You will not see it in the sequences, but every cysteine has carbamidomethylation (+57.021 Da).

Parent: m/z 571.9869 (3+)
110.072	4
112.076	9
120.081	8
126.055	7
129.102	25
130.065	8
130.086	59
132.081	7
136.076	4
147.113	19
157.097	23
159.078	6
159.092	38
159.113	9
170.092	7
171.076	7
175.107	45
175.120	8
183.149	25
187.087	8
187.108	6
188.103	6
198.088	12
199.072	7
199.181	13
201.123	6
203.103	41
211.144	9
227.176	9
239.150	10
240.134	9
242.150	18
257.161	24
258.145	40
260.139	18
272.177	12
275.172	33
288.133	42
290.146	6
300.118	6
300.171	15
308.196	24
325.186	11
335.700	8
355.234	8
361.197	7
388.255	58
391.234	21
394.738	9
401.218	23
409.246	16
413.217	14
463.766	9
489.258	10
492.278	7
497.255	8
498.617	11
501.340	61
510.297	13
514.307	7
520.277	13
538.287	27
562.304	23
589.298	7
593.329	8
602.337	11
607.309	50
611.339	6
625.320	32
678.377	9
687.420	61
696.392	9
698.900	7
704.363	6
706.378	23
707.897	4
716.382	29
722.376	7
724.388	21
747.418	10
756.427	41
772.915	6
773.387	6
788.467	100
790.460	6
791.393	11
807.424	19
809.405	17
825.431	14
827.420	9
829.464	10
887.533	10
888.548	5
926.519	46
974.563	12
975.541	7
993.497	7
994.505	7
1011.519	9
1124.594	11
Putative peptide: TTPPLTESVTWIIQK, near certain
Chemical formula: C79H128N18O24
Precursor error: +2.3 ppm
Source protein: Carbonic anhydrase 5A, mitochondrial (CA5A, P35218)
Species: Homo sapiens
Peak assignments: y1-H2O at 129.102, y1-NH3 at 130.086, y1 at 147.113, Imm-W at 159.092, internal SV-CO at 159.113, a2 at 175.107, internal PL-CO at 183.149, internal SV at 187.108, internal II-CO at 199.181, internal VT at 201.123, b2 at 203.103, internal PL at 211.144, internal II at 227.176, internal IQ at 242.150, y2-H2O at 257.161, y2-NH3 at 258.145, internal TW-CO at 260.139, internal WI-CO at 272.177, y2 at 275.172, internal TW at 288.133, internal WI at 300.171, internal PPL at 308.196, y5-NH3++ at 335.700, internal IIQ at 355.234, y3 at 388.255, y6++ at 394.738, internal TWI at 401.218, internal TPPL at 409.246, b5-H2O at 492.278, y4 at 501.340, b5 at 510.297, internal PPLTE at 538.287, b6-H2O at 593.329, b6 at 611.339, internal PPLTES at 625.320, y5 at 687.420, y12-H2O++ at 698.900, y12++ at 707.897, b7-H2O at 722.376, y13-H2O++ at 747.418, y13++ at 756.427, y6 at 788.467, b8-H2O at 809.405, b8 at 827.420, y7 at 887.533, y8 at 974.563

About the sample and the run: Species: Homo sapiens. Peptides were fragmented with HCD.